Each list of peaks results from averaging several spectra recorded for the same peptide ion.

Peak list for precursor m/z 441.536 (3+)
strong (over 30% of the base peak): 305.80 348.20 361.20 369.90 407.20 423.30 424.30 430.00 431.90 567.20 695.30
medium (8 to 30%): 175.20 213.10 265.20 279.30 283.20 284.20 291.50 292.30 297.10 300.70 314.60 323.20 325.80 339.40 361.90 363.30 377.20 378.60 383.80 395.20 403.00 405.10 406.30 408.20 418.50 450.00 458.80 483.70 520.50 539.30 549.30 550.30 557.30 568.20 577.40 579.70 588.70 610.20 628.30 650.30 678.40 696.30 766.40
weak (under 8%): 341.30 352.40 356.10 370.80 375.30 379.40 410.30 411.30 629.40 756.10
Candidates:
- GNHFTAQC[+57.0215]PYK [very strong, 99%]
Modified residues: carbamidomethylation on C8
Elemental formula: C58H83N17O17S
Calculated mass: 1321.5874 Da
Share of listed intensity explained: 45%
Cleavages seen: 5 of 10
Source protein: Eukaryotic translation initiation factor 3 subunit G (tif35, P78795)
Residues whose order the peaks leave open: G1-T5, P9-Y10
Interpreted peaks: y4 (567.20), y5 (695.30), y3 (407.20), b6-H2O 2+ (305.80), b7-H2O 2+ (369.90), y5 2+ (348.20), b6 (628.30), b8 2+ (458.80), b10 2+ (588.70), y4 iso1 (568.20), b6 2+ (314.60), y5 iso1 (696.30), b5 (557.30), y6 2+ (383.80), y6 (766.40), y3 iso1 (408.20), b5 2+ (279.30), b6 iso1 (629.40), b7 (756.10)

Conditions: The sample material stems from Schizosaccharomyces pombe. Spectra were acquired by CID fragmentation. Fragment tolerance: 0.5 m/z.